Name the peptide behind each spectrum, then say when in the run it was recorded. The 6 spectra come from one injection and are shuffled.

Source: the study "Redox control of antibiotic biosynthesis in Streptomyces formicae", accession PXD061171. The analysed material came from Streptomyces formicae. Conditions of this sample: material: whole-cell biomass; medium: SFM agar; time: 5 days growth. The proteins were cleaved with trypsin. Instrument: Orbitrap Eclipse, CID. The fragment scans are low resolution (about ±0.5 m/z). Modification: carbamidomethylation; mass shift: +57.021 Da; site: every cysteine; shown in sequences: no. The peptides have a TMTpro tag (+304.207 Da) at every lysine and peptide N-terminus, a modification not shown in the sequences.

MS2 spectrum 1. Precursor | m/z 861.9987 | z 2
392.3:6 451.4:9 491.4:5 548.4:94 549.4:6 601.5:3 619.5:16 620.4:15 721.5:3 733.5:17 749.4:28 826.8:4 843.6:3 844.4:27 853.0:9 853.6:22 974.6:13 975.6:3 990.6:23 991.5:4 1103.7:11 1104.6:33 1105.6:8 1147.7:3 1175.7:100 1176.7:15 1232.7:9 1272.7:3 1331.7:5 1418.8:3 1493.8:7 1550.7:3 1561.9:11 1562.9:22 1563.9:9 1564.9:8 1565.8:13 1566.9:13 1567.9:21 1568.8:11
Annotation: 451.4 (y1), 548.4 (y2), 619.5 (y3), 733.5 (y4), 974.6 (y6), 1103.7 (y7), 1232.7 (y8), 1331.7 (y9), 392.3 (b1), 491.4 (b2), 620.4 (b3), 749.4 (b4), 990.6 (b6), 1104.6 (b7), 1175.7 (b8), 1272.7 (b9), 601.5 (y3-18), 843.6 (y5-18), 721.5 (a4), 1147.7 (a8), 844.4 (b5-18 or y5-17), 853.0 (precursor-18(2+)), 549.4 (y2 iso1), 975.6 (y6 iso1), 991.5 (b6 iso1), 1105.6 (b7 iso1), 1176.7 (b8 iso1)
Rank 1: SVEELQNAPK
Estimated confidence: high
RT (min): 57.8

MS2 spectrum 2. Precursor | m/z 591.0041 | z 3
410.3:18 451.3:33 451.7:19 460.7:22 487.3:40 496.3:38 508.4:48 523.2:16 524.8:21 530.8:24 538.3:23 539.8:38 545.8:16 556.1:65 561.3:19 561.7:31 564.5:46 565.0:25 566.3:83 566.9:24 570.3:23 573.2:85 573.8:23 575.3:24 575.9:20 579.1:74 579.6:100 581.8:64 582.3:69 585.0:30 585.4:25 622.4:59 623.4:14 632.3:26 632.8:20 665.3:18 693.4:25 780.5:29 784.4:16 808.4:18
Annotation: 451.3 (y1), 508.4 (y2), 622.4 (y3), 693.4 (y4), 780.5 (y5), 410.3 (b4(2+)), 460.7 (b5(2+)), 496.3 (b6(2+)), 539.8 (b7(2+)), 575.3 (b8(2+)), 632.3 (b9(2+)), 451.7 (b5-18(2+)), 530.8 (b7-18(2+)), 585.0 (precursor-18(3+)), 623.4 (y3 iso1)
Rank 1: YIHTTASANGK
Estimated confidence: high
RT (min): 47.6

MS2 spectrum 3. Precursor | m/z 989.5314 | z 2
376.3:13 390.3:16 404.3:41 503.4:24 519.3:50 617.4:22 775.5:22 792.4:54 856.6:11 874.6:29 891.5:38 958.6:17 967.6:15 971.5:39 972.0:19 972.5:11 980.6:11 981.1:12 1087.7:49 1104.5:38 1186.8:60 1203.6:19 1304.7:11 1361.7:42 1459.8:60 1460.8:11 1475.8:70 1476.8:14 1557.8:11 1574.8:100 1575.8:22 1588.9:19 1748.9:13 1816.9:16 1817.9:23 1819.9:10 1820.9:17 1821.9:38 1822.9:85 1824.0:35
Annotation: 390.3 (y4), 519.3 (y5), 792.4 (y8), 891.5 (y9), 1104.5 (y11), 1203.6 (y12), 1304.7 (y13), 1361.7 (y14), 1475.8 (y15), 1574.8 (y16), 404.3 (b1), 503.4 (b2), 617.4 (b3), 775.5 (b5), 874.6 (b6), 1087.7 (b8), 1186.8 (b9), 1459.8 (b12), 1588.9 (b13), 1557.8 (y16-17), 856.6 (b6-18), 971.5 (b7-17), 376.3 (a1), 980.6 (precursor-18(2+)), 1460.8 (b12 iso1), 1476.8 (y15 iso1), 1575.8 (y16 iso1)
Rank 1: VVNGTVNVVGTDEGSAR
Estimated confidence: high
RT (min): 59.8

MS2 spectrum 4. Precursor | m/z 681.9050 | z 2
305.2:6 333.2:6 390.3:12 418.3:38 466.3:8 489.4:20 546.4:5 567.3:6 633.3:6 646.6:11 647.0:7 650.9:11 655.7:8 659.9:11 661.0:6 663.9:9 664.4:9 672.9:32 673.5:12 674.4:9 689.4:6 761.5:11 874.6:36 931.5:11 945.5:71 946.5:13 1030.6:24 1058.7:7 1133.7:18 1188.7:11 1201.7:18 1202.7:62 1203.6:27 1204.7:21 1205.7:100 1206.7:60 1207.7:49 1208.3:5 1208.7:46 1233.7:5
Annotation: 333.2 (y3), 689.4 (y7), 945.5 (y10), 418.3 (b1), 546.4 (b3), 761.5 (b5), 931.5 (b7), 1030.6 (b8), 1188.7 (b10), 390.3 (a1), 489.4 (b2 or y5), 874.6 (y9 or b6), 672.9 (precursor-18(2+)), 946.5 (y10 iso1)
Rank 1: LAGQSLGVGTR
Estimated confidence: high
RT (min): 58.5

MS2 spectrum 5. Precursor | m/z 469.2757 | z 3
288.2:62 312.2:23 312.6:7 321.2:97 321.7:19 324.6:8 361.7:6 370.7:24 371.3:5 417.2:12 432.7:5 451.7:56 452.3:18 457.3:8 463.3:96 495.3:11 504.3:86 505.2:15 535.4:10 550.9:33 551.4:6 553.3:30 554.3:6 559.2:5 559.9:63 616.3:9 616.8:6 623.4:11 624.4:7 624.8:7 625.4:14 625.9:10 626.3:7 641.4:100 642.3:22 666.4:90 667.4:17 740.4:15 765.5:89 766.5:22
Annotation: 288.2 (y2), 417.2 (y3), 504.3 (y4), 641.4 (y5), 321.2 (y5(2+)), 740.4 (y6), 370.7 (y6(2+)), 452.3 (b1), 553.3 (b2), 666.4 (b3), 765.5 (b4), 451.7 (b5(2+)), 495.3 (b6(2+)), 559.9 (b7(2+)), 616.3 (b8(2+)), 361.7 (y6-18(2+)), 535.4 (b2-18), 550.9 (b7-18(2+)), 463.3 (precursor-18(3+)), 505.2 (y4 iso1), 554.3 (b2 iso1), 642.3 (y5 iso1), 667.4 (b3 iso1), 766.5 (b4 iso1)
Rank 1: FTLVHSELR
Estimated confidence: high
RT (min): 67.3

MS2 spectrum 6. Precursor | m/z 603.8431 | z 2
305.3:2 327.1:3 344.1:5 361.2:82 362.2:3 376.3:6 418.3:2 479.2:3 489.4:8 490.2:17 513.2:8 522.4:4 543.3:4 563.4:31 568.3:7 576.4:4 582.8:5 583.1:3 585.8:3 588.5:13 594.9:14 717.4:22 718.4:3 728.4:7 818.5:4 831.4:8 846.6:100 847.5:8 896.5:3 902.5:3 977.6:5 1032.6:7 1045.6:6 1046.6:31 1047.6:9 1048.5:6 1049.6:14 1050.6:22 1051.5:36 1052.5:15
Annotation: 361.2 (y2), 490.2 (y3), 831.4 (y6), 376.3 (b1), 489.4 (b2), 588.5 (b3), 717.4 (b4), 846.6 (b5), 1032.6 (b6), 344.1 (y2-17), 818.5 (a5), 594.9 (precursor-18(2+)), 362.2 (y2 iso1), 847.5 (b5 iso1)
Rank 1: ALVEEWR
Estimated confidence: high
RT (min): 69.8